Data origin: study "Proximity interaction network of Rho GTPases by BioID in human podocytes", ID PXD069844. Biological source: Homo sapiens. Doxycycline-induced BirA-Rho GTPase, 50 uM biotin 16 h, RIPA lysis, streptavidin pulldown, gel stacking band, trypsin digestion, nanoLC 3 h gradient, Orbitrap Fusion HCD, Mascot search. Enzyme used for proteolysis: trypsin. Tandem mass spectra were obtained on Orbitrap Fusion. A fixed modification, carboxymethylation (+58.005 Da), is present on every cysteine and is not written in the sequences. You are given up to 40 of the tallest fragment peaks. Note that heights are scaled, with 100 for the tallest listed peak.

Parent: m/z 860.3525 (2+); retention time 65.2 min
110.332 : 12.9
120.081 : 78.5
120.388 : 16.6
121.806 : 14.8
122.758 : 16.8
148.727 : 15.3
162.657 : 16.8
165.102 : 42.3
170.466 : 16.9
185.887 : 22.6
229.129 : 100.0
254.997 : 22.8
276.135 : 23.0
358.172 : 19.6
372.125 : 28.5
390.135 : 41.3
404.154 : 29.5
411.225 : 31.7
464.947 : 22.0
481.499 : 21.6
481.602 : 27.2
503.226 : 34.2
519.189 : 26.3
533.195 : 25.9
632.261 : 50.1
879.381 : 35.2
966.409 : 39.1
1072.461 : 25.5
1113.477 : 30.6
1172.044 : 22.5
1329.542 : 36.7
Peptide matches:
- FQDSEFSSSQGEDEK (0.90)
Modifications: none; Elemental formula: C71H102N18O32; Intensity explained: 26%; Organism: Homo sapiens; Residues whose order the peaks leave open: F1-Q2, D3-E5, S8-E12, D13-K15
Annotation: immonium F at 120.081 | b2 at 276.135 | y8 at 879.381 | y9 at 966.409 | y10 at 1113.477 | b12 at 1329.542